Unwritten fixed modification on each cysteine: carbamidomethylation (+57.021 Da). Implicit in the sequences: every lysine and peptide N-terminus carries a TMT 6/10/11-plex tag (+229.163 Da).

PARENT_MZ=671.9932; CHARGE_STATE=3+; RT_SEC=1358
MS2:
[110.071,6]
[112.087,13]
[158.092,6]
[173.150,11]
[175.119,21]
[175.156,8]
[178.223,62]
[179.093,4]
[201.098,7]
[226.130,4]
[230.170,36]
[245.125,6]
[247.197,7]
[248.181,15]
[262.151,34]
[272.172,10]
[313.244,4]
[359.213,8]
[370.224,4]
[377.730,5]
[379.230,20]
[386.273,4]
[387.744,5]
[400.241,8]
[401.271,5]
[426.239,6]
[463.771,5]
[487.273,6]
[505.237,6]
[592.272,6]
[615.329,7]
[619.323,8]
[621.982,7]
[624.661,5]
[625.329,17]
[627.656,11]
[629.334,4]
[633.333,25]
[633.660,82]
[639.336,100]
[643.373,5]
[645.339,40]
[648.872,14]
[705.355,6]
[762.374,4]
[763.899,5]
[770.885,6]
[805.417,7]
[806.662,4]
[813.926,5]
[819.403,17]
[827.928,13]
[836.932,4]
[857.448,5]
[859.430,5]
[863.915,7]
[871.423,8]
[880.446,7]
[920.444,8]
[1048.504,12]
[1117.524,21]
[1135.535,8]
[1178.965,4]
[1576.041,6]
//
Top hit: EQRRS(ph)GATGGLSGGESR
Match confidence: confident, 98%
Mods: phosphorylation on S5
Elemental formula: C73[13C]4H134N28[15N]O32P
Precursor error: -0.7 ppm
From protein: Centromere protein V (Cenpv, Q9CXS4)
Species: Mus musculus
Measured neutral mass: 2012.958 Da
Stretches of unproven order: G6-A7, G13-E15
Assignments: precursor-H3PO4^3 at 639.34, cleaved tag at 230.17, y2 at 262.15, y13-H3PO4 at 1117.52, y1 at 175.12, y9 at 819.40, imm. R-NH3 at 112.09, b15-H3PO4^2 at 827.93, y12 at 1048.50, b1 at 359.21, y10 at 920.44, b4^2 at 400.24, y7 at 705.36, y1-NH3 at 158.09, y2-NH3 at 245.13, y6 at 592.27, y5 at 505.24, b2 at 487.27, b3 at 643.37, y8 at 762.37

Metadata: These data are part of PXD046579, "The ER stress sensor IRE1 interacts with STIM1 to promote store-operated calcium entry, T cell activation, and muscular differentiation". Organism(s): Mus musculus. Sample conditions: strain: mouse embryonic fibroblasts; material: cells; medium: 25 mM glucose medium; extract: Fe-NTA phosphopeptide enrichment; mixed genotypes: IRE1 knockout and IRE1 knockout with IRE1-HA re-expression. Digested with trypsin. Instrument = Orbitrap Fusion Lumos; fragmentation = HCD.